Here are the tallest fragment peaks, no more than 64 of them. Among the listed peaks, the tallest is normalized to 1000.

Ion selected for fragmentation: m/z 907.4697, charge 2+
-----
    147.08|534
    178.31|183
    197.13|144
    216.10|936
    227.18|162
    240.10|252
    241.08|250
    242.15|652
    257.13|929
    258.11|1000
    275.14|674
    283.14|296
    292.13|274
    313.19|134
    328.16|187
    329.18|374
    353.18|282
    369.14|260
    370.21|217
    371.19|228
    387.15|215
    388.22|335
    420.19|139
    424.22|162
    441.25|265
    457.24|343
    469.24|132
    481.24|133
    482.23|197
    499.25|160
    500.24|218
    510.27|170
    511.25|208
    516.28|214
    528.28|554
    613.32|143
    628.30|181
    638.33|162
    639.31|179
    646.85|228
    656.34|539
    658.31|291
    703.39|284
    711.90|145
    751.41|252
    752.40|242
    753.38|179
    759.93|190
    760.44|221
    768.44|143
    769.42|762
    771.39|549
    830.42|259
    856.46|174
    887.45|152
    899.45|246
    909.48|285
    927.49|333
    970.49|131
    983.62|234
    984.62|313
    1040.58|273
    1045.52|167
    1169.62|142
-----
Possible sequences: {"SQIQAQISALEEQLQQ": 0.99}
Modified residues: none
Precursor error: +1.7 ppm
Explained intensity: 67%
Cleavages seen: 14 of 15
Protein: Keratin, type I cytoskeletal 10 (KRT10, P13645)
Location: 405-420
Stretches of unproven order: S1-Q2
Peak identities: 147.08 is y(1) | 216.10 is b(2) | 242.15 is QI internal | 257.13 is y(2)-H2O | 258.11 is y(2)-NH3 | 275.14 is y(2) | 313.19 is IQA internal | 328.16 is QAQ internal | 329.18 is b(3) | 369.14 is EEQ-H2O internal | 370.21 is y(3)-H2O | 371.19 is y(3)-NH3 | 387.15 is EEQ internal | 388.22 is y(3) | 441.25 is QIQA internal | 457.24 is b(4) | 499.25 is y(4)-NH3 | 500.24 is LEEQ internal | 510.27 is b(5)-H2O | 511.25 is b(5)-NH3 | 516.28 is y(4) | 528.28 is b(5) | 628.30 is y(5)-NH3 | 638.33 is b(6)-H2O | 639.31 is b(6)-NH3 | 656.34 is b(6) | 751.41 is b(7)-H2O | 752.40 is b(7)-NH3 | 769.42 is b(7) | 856.46 is b(8) | 887.45 is y(7) | 909.48 is b(9)-H2O | 927.49 is b(9) | 1040.58 is b(10) | 1045.52 is y(9) | 1169.62 is b(11)

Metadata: The sample is from Homo sapiens. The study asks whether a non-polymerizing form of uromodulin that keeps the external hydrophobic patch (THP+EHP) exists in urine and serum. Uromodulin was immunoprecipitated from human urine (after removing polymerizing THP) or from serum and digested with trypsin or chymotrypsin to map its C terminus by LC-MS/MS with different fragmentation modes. Recorded for this sample: method: Orbitrap Fusion Lumos, chymotrypsin digest, EThcD. Protease for the digest: chymotrypsin. Fragmentation was done with HCD.